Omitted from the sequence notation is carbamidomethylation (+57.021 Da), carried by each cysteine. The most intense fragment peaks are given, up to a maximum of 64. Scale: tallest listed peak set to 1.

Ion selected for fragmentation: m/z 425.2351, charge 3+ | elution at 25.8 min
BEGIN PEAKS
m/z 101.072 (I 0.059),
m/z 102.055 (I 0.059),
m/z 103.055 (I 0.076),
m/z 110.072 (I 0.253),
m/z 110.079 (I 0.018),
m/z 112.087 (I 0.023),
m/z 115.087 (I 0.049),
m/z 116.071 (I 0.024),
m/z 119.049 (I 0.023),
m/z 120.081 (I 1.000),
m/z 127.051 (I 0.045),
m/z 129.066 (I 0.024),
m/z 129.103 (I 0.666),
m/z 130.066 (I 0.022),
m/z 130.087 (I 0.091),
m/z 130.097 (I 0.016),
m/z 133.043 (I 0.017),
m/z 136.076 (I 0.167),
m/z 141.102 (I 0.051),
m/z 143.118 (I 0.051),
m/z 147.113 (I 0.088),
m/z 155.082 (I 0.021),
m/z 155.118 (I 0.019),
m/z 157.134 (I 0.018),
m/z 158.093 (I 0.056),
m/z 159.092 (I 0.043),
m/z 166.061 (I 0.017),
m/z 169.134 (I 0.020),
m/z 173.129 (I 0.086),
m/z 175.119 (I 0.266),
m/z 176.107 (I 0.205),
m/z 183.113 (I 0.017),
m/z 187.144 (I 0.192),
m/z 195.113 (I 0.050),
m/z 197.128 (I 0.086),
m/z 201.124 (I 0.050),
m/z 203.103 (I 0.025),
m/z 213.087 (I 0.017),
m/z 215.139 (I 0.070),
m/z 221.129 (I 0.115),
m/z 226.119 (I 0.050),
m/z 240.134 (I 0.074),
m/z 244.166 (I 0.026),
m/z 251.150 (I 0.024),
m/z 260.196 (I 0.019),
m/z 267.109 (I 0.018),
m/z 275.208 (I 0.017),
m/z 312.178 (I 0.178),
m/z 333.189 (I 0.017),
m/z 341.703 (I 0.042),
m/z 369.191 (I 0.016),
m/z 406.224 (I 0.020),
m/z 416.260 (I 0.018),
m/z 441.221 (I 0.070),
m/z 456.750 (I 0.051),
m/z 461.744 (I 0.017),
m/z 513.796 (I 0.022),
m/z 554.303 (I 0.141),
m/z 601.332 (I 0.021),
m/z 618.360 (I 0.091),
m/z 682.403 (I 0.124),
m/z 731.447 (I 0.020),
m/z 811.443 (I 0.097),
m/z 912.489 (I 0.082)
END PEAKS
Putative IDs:
#1 FTLTEKLEHR - secure
Mods: none
Molecular formula: C57H92N16O17
Calculated mass: 1272.6826 Da
Precursor mass error: +0.7 ppm
Intensity explained: 54%
Backbone bonds with an ion: 7 of 9
Protein match: Peptidyl-glycine alpha-amidating monooxygenase (PAM, P19021)
Protein positions: 806-815
Species: Homo sapiens
Order not shown by the fragments: F1-L3
Marked peaks:
- 102.06: imm E
- 110.07: imm H
- 112.09: imm R-NH3
- 120.08: imm F
- 158.09: y1-NH3
- 175.12: y1
- 187.14: internal TL-CO
- 197.13: internal TL-H2O
- 215.14: internal TL
- 221.13: a2
- 267.11: internal EH
- 312.18: y2
- 333.19: y5-NH3^2+
- 341.70: y5^2+
- 406.22: y6^2+
- 441.22: y3
- 456.75: y7^2+
- 554.30: y4
- 682.40: y5
- 811.44: y6
- 912.49: y7

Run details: Species of origin: Homo sapiens. Conditions of this sample: material: primary fibroblasts; treatment: untreated control; extract: cytoplasmic fraction; method: LC-MS/MS data-dependent, Q Exactive, label-free. For digestion, trypsin was used. Peptide fragmentation: HCD.